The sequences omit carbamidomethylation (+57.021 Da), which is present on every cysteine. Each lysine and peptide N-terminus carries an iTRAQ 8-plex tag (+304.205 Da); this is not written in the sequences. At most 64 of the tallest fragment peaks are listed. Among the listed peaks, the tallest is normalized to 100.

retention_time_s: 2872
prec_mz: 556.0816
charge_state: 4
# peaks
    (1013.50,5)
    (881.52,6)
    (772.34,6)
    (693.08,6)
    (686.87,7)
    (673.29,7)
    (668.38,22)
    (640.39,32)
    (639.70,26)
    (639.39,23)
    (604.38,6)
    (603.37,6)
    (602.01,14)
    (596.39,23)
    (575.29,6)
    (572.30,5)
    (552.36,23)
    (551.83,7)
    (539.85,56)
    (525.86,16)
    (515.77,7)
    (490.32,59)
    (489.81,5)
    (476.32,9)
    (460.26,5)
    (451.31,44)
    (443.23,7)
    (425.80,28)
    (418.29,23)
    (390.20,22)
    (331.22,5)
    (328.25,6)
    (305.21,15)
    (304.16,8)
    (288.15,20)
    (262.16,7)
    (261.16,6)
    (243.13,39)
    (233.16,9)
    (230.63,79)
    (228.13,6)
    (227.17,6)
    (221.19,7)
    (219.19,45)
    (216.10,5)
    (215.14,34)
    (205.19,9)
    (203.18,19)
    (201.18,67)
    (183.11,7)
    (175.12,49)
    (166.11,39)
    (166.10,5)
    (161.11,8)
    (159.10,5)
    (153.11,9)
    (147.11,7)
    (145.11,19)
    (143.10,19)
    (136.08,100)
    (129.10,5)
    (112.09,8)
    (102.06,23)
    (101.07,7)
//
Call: unidentified

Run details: The peptides come from proteins digested with trypsin. Acquisition instrument: Q Exactive.